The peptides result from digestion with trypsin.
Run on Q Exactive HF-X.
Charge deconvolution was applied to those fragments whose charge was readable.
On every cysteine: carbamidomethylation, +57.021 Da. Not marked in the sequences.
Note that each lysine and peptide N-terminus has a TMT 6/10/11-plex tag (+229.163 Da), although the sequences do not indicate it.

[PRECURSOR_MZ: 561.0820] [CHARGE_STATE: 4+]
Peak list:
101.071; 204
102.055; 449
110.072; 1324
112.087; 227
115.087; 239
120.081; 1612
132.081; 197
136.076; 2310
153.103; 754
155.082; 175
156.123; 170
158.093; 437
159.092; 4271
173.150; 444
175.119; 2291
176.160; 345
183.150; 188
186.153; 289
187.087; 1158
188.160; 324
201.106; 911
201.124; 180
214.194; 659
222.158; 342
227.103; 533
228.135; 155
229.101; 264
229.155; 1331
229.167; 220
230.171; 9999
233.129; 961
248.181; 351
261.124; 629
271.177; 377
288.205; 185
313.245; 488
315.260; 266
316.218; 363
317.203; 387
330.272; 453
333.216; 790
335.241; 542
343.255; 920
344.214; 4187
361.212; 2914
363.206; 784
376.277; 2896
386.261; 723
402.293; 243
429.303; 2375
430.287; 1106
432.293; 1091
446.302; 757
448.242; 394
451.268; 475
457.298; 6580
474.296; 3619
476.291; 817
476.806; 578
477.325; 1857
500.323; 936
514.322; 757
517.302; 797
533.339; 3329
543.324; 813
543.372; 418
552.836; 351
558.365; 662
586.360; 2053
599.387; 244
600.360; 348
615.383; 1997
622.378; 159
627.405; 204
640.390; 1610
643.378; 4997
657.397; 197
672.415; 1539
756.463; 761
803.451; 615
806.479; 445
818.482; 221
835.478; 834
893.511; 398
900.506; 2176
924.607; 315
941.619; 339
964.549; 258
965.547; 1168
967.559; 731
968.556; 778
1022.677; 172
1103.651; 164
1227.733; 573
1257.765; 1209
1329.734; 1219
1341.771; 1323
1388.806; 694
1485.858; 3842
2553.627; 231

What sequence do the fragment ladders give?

For precursor m/z 561.0820 and charge 4+: neutral mass 2240.299 Da.

y series | from C-terminus | start H2O + H+ (19.018):
y1 376.277: +357.259 = K(+229.16)
y2 477.325: +101.048 = T
y3 640.390: +163.065 = Y
y4 803.451: +163.061 = Y
y5 900.506: +97.055 = P
y6 1257.765: +357.259 = K(+229.16)
y7 1388.806: +131.041 = M
y8 1485.858: +97.052 = P
Final y -> MH+: 755.45 = a gap of unknown composition

b ladder from the N-terminus, baseline proton = 1.007:
b1 344.214: +343.207 = N with the terminal +229.16
b2 457.298: +113.084 = L/I
b3 643.378: +186.080 = W
b4 756.463: +113.085 = L/I

Result: NIWIPMKPYYTK, 2240.300 Da (calculated). The steps do not tell L from I, so the letters chosen there are not shown by the ladders.

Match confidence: 99%
Fragment annotation: immonium Y = 136.076, immonium W = 159.092, whole tag = 230.171, a1 = 316.218, b1 = 344.214, y1 = 376.277, a2 = 429.303, b2 = 457.298, y2 = 477.325, PMK internal = 586.360, a3 = 615.383, y3-H2O = 622.378, y3 = 640.390, b3 = 643.378, b4 = 756.463, y4 = 803.451, y5 = 900.506, y6 = 1257.765, y7 = 1388.806, y8 = 1485.858